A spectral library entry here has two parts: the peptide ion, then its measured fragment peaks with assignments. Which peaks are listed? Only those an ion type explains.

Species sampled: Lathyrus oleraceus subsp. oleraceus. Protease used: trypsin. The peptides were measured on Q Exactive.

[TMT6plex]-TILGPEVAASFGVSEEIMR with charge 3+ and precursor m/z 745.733
120.081 37 imm F
155.082 9 int GP
175.119 19 y1
199.108 5 int PE-CO
217.082 5 int SE
227.103 14 int PE
230.170 28 cleaved tag
284.124 7 int GPE
289.133 7 y2-NH3
331.217 11 b1
346.124 8 int SEE
416.306 6 a2
419.244 6 y3
444.302 21 b2
548.287 7 y4
557.387 32 b3
614.407 63 b4
764.361 18 y6
812.509 14 a6
840.503 100 b6
863.428 6 y7
911.576 4 a7
920.449 32 y8
939.571 24 b7
1010.609 5 b8
1067.516 10 y9
1150.662 4 b10-H2O
1154.548 11 y10
1225.591 7 y11
Confidence in the match: almost certain, 99%

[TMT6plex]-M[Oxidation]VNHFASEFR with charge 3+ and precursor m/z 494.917
110.072 100 imm H
112.087 3 imm R-NH3
120.081 65 imm F
141.066 3 int AS-H2O
158.092 16 y1-NH3
159.077 3 int AS
175.119 26 y1
191.118 4 int FA-CO
217.082 5 int SE
219.113 5 int FA
230.170 32 cleaved tag
257.139 3 int HF-CO
270.109 7 int ASE-H2O
285.134 3 int HF
288.120 4 int ASE
305.161 19 y2-NH3
322.187 45 y2
377.205 15 b1
412.275 19 b2-CH4SO
448.280 6 a2
451.232 4 y3
476.276 7 b2
521.238 2 y4-NH3
526.319 80 b3-CH4SO
538.263 17 y4
590.316 18 b3
609.299 52 y5
663.378 20 b4-CH4SO
699.380 13 a4
727.381 7 b4
756.367 38 y6
Confidence in the match: almost certain, 99%

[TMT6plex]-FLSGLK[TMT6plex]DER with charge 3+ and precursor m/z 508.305
112.087 5 imm R-NH3
120.081 16 imm F
158.092 9 y1-NH3
175.119 40 y1
230.170 100 cleaved tag
286.151 5 y2-H2O
287.135 5 y2-NH3
304.162 75 y2
349.244 9 a1
377.239 18 b1
490.323 11 b2
517.294 3 y7++
577.354 7 b3
586.374 9 int LK[TMT6plex]D
634.377 12 b4
643.400 6 int GLK[TMT6plex]D
1219.743 32 b7
Confidence in the match: almost certain, 99%

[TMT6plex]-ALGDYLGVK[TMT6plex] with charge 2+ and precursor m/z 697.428
136.076 10 imm Y
230.170 100 cleaved tag
273.212 27 a1
286.140 4 int LGD
301.207 46 b1
334.176 2 int YLG
336.119 2 int GDY
376.275 40 y1
386.296 6 a2
414.291 16 b2
449.202 2 int LGDY
471.313 9 b3
475.345 9 y2
514.354 3 y3-H2O
532.366 32 y3
586.339 79 b4
645.449 13 y4
721.408 9 a5
749.402 27 b5
808.513 20 y5
834.493 6 a6
862.487 13 b6
919.510 22 b7
923.543 3 y6
980.559 11 y7
990.589 3 a8
1018.577 4 b8
1093.644 5 y8
1393.844 49 prec
Confidence in the match: almost certain, 99%